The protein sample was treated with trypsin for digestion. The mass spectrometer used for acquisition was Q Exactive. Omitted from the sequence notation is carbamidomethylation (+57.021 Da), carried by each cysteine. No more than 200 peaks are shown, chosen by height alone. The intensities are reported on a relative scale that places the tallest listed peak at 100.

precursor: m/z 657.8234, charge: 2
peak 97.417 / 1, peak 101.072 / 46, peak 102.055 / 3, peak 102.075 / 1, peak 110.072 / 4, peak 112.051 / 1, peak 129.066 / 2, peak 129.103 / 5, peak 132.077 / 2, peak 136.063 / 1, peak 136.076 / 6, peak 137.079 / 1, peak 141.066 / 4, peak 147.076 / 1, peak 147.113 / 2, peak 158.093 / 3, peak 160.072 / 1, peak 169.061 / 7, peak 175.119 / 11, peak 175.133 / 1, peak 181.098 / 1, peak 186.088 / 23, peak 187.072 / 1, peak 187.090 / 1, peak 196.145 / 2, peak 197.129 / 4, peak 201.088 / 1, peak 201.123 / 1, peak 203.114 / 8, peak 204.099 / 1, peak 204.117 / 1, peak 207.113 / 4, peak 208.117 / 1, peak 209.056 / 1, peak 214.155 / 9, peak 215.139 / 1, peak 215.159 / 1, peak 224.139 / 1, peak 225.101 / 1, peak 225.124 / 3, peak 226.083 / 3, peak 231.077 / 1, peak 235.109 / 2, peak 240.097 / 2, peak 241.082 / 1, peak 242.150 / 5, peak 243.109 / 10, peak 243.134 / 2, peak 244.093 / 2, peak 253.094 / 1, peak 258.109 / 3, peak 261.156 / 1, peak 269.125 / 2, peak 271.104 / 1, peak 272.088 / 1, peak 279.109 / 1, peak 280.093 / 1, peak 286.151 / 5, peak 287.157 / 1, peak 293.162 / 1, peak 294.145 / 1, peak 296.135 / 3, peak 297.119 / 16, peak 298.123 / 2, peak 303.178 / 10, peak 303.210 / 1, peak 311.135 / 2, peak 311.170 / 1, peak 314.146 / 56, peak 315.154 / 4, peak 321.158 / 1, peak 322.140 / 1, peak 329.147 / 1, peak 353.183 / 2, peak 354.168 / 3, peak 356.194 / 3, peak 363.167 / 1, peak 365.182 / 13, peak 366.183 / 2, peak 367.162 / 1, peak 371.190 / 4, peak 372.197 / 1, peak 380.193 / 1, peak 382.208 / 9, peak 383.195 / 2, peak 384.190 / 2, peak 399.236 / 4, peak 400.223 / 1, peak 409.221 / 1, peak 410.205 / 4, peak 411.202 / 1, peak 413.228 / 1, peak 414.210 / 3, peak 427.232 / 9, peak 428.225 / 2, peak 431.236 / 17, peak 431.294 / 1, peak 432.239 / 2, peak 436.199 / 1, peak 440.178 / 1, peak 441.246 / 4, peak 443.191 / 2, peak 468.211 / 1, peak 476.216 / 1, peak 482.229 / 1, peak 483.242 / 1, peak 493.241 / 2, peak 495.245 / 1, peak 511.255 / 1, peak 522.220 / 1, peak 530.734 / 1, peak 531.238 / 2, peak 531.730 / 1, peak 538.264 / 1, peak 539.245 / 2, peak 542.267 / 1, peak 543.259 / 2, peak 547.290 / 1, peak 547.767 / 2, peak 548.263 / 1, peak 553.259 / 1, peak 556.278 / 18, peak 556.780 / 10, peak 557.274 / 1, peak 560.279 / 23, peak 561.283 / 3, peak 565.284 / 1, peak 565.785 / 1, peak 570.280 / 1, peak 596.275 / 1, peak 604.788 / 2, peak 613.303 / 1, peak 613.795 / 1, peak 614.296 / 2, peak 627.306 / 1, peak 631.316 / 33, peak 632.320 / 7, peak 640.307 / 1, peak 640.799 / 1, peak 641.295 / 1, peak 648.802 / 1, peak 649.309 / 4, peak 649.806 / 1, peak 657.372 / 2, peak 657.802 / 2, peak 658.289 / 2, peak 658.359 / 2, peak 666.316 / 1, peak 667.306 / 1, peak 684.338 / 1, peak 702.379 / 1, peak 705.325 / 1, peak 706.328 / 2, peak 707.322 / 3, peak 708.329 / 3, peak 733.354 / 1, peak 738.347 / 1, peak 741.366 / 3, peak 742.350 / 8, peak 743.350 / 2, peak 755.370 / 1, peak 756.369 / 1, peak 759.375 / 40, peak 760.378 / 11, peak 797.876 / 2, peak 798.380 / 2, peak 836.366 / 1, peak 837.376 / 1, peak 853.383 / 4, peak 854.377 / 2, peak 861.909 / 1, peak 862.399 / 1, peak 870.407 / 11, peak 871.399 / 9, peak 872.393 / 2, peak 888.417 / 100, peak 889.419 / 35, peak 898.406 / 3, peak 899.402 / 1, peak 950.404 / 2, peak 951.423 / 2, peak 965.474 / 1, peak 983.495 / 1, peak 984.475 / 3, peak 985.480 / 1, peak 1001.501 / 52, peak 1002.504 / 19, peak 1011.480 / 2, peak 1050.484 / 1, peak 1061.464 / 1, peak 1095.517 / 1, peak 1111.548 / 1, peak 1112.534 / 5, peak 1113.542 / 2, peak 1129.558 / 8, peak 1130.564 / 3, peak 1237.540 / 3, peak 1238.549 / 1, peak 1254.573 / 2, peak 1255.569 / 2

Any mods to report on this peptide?
No.

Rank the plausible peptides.
ANQIEQAEQQR
Confidence in the match: 99%

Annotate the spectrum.
ion	m/z
y7	888.417
b3	314.146
y8	1001.501
immonium Q	101.072
y6	759.375
y7 isotope	889.419
y5	631.316
b2	186.088
y4	560.279
y8 isotope	1002.504
b5	556.278
y3	431.236
b3-NH3	297.119
y6 isotope	760.378
y1	175.119
y7-H2O	870.407
internal NQ	243.109
y2	303.178
b4	427.232
y7-NH3	871.399
internal QI-CO	214.155
y6-NH3	742.350
y9	1129.558
y5 isotope	632.320
b2-NH3	169.061
a3	286.151
y9-NH3	1112.534
internal QI	242.150
internal QIE	371.190
b3 isotope	315.154
parent-NH3++	649.309
a4	399.236
b4-NH3	410.205
b3-H2O	296.135
y9 isotope	1130.564
y8-NH3	984.475
y4 isotope	561.283
internal EQ	258.109
a2	158.093
internal IE-H2O	225.124
internal NQI	356.194
y6-H2O	741.366
y3-NH3	414.210
immonium E	102.055
b5-NH3	539.245
internal EQ-H2O	240.097
y9-NH3 isotope	1113.542
y3 isotope	432.239
y6-NH3 isotope	743.350
internal EQA-H2O	311.135
internal IE	243.134
internal QIE-H2O	353.183
b3-NH3 isotope	298.123
y7-NH3 isotope	872.393
y5-H2O	613.303
y8-NH3 isotope	985.480
internal AE	201.088
y10-NH3++	613.795
internal EQA	329.147
b6-NH3	667.306
b6	684.338
y9++	565.284
b5-H2O	538.264
y9++ isotope	565.785
y7-NH3++	436.199
y9-H2O	1111.548
immonium Q isotope	102.075
y6++	380.193
y4-H2O	542.267
b7	755.370
parent-NH3++ isotope	649.806
b7-NH3	738.347
b4-H2O	409.221
b4-NH3 isotope	411.202
b7 isotope	756.369
b2 isotope	187.090
b6-H2O	666.316
y8-H2O	983.495
y3-H2O	413.228
internal QIE isotope	372.197
b5 isotope	557.274
internal IE-CO	215.139
a3 isotope	287.157
internal QI-CO isotope	215.159

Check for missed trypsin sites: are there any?
Missed sites: 0.

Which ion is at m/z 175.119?
The peak at m/z 175.119 is assigned to y1, which represents the last residue (R), charge 1+.

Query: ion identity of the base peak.
m/z 888.417, ion y7, the last 7 residues (EQAEQQR), charge 1+.